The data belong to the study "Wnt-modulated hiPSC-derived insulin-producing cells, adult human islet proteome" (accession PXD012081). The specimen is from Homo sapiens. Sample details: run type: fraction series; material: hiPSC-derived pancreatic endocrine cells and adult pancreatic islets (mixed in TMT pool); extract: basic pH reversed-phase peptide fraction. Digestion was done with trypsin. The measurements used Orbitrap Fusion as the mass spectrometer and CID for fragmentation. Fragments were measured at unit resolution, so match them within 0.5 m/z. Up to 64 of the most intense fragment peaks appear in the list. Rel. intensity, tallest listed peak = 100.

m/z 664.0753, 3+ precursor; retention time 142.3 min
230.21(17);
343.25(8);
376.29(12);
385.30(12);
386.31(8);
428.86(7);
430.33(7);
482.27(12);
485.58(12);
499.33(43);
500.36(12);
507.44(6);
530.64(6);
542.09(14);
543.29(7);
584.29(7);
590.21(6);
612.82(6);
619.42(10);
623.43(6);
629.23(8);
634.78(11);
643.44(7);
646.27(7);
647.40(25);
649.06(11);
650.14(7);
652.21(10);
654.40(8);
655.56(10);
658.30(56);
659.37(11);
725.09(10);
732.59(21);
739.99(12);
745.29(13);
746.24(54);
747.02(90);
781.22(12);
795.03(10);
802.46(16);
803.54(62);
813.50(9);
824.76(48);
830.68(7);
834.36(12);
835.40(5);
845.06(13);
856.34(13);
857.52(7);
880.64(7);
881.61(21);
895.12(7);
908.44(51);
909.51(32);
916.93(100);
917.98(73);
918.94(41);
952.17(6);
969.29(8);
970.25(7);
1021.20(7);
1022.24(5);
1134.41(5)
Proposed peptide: (+229.16)-LSLDSYLLK(+229.16)PVQR
How sure: secure
Other possibilities: -
Molecular formula: C86[13C]8H158N20[15N]2O24 | Monoisotopic mass: 1989.2028 Da | Matched intensity: 28% | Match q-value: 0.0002 | Protein match: Guanine nucleotide exchange factor DBS (MCF2L, O15068) | Location: 758-770 | Order taken from the database: L3-S5, V11-R13
Labelled peaks: b1 at 343.25, y5++ at 428.86, b2 at 430.33, y4-NH3 at 482.27, y6++ at 485.58, y4 at 499.33, y4 iso1 at 500.36, y7++ at 542.09, y8++ at 623.43, b5 at 745.29, b9++ at 746.24, y11++ at 781.22, b10++ at 795.03, y12++ at 824.76, y5 at 856.34, y5 iso1 at 857.52, b6 or b12++ at 908.44, b8 at 1134.41